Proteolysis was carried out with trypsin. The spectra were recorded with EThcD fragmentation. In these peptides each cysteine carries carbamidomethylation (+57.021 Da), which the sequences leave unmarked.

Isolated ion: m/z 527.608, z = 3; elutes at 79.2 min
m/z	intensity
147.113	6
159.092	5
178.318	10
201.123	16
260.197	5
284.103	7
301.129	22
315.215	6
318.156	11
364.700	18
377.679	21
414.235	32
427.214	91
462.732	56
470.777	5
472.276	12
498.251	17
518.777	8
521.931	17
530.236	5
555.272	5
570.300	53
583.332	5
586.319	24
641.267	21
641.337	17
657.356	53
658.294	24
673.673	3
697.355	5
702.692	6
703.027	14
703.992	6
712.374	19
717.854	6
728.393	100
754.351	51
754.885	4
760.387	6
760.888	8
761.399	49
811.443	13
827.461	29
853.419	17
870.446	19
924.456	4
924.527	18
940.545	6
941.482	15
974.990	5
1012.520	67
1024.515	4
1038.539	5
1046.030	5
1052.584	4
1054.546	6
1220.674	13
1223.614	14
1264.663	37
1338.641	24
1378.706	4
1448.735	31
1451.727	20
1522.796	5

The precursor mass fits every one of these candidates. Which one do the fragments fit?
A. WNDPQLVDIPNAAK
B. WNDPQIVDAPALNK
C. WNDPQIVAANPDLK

The answer is C.

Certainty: firm
Fragment ions:
- y7, 728.393
- c9, 1012.520
- y6, 657.356
- z5, 570.300
- b6, 754.351
- z12, 1264.663
- y8++, 414.235
- y8, 827.461
- y5, 586.319
- c12, 1338.641
- c5, 658.294
- b2, 301.129
- b5, 641.267
- c13, 1451.727
- z7, 712.374
- c7, 870.446
- z9, 924.527
- y7++, 364.700
- b7, 853.419
- precursor-NH3+++, 521.931
- z6, 641.337
- c8, 941.482
- c11, 1223.614
- z8, 811.443
- y4, 472.276
- c2, 318.156
- b2-NH3, 284.103
- y9, 940.545
- y1, 147.113
- c4, 530.236
- imm. W, 159.092
- y11++, 583.332
- y2, 260.197
- y9++, 470.777
- z13, 1378.706
- z10, 1052.584
- b8, 924.456